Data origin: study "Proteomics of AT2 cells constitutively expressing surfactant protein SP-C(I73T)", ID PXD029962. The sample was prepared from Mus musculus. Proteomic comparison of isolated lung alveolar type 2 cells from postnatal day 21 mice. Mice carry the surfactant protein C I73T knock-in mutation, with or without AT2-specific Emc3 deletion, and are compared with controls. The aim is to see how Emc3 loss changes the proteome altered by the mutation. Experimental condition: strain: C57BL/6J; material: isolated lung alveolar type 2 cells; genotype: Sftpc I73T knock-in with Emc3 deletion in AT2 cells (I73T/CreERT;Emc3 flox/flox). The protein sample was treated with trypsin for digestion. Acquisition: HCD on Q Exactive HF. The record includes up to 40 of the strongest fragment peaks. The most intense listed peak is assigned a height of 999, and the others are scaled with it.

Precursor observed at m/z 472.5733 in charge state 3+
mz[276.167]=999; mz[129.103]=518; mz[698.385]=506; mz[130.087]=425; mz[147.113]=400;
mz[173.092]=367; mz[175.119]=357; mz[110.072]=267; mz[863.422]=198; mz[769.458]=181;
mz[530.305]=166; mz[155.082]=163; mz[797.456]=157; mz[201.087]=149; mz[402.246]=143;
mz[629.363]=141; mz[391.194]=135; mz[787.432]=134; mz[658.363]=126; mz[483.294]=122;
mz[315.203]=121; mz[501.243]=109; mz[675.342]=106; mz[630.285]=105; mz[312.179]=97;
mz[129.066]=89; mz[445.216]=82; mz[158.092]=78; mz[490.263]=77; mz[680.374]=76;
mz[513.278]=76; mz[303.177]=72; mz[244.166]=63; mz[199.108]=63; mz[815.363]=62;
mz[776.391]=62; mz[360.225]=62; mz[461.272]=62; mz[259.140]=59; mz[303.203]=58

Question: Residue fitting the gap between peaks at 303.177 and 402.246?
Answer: The observed gap, 99.069, agrees with the residue mass of valine (V), 99.068.

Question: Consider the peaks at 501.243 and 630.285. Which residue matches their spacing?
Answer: The separation is 129.042, consistent with glutamate (E) at residue mass 129.043.

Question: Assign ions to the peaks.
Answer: y1 = 175.119, y2 = 303.177, y3 = 402.246, y4 = 530.305, y6 = 658.363, b4 = 501.243, b5 = 630.285, b7 = 815.363, y1-NH3 = 158.092, y4-NH3 = 513.278

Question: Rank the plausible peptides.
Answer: SRQEEQGAQVQR (very high)

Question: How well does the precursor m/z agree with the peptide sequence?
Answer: The calculated m/z is 472.5710, so the error is +4.8 ppm.

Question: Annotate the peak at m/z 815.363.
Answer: Peak at m/z 815.363, assigned b7: the first 7 residues (SRQEEQG), charge 1+.

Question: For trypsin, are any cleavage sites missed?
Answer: 1 left uncut: after R2.